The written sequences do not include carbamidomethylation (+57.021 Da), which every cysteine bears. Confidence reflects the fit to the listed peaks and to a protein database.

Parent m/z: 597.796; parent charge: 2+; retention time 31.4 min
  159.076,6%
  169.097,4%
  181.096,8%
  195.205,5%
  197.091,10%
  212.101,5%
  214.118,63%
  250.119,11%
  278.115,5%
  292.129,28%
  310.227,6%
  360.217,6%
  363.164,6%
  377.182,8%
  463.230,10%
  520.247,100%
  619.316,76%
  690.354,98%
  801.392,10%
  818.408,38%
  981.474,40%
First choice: VNYQAVGSGSGR - very strong
Modifications: none | Molecular formula: C49H79N17O18 | Matched intensity: 93% | Cleavages seen: 6 of 11 | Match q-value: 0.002 | Peptide ends: one end was not made by the enzyme | Order taken from the database: V1-N2, S8-R12
Annotated peaks:
197.091  b2-NH3
214.118  b2
250.119  int. NY-CO
278.115  int. NY
292.129  int. YQ
363.164  int. YQA
377.182  b3
463.230  y5
520.247  y6
619.316  y7
690.354  y8
801.392  b8-H2O
818.408  y9
981.474  y10

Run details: Peptides were generated by digestion with trypsin. MS instrument: Q Exactive.